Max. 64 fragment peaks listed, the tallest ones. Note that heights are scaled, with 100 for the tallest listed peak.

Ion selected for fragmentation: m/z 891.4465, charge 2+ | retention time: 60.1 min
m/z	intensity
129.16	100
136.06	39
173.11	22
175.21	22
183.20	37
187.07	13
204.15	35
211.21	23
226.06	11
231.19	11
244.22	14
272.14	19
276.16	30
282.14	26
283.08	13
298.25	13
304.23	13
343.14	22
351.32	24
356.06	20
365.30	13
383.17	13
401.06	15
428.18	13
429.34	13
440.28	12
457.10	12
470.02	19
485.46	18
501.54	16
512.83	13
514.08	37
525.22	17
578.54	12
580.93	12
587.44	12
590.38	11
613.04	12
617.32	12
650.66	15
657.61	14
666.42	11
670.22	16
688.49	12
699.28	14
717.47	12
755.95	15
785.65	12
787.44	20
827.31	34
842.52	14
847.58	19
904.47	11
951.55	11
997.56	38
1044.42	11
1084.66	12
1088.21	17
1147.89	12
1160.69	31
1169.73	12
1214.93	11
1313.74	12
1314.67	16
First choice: DGVPLATSHQYVYFKG [0.99]
PTMs: none
Explained intensity: 15%
Bonds covered: 5 of 15
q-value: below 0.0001
Species: Mycolicibacterium smegmatis
Neutral mass: 1780.878 Da
Stretches of unproven order: D1-G2, P4-H9, Q10-Y13, K15-G16
Marked peaks:
129.16	100	?
136.06	39	imm. Y
173.11	22	b2
175.21	22	?
183.20	37	?
187.07	13	?
204.15	35	y2
211.21	23	?
226.06	11	?
231.19	11	?
244.22	14	a3
272.14	19	b3
276.16	30	?
282.14	26	?
283.08	13	?
298.25	13	?
304.23	13	?
343.14	22	?
351.32	24	y3
356.06	20	?
365.30	13	?
383.17	13	?
401.06	15	?
428.18	13	?
429.34	13	?
440.28	12	?
457.10	12	?
470.02	19	?
485.46	18	?
501.54	16	?
512.83	13	?
514.08	37	?
525.22	17	?
578.54	12	?
580.93	12	?
587.44	12	?
590.38	11	?
613.04	12	?
617.32	12	?
650.66	15	?
657.61	14	?
666.42	11	?
670.22	16	?
688.49	12	?
699.28	14	?
717.47	12	?
755.95	15	y13++
785.65	12	?
787.44	20	?
827.31	34	?
842.52	14	?
847.58	19	?
904.47	11	y7
951.55	11	?
997.56	38	?
1044.42	11	?
1084.66	12	?
1088.21	17	?
1147.89	12	?
1160.69	31	?
1169.73	12	?
1214.93	11	?
1313.74	12	?
1314.67	16	?

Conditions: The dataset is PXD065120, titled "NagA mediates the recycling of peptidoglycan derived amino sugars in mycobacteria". The sample was prepared from Mycolicibacterium smegmatis. Recorded for this sample: material: whole cells; medium: Middlebrook 7H9; time: mid-exponential phase (OD600 0.8); genotype: wild type. The proteins were cleaved with trypsin. For these measurements the instrument was Orbitrap Fusion. Fragment m/z values are accurate only to about 0.5.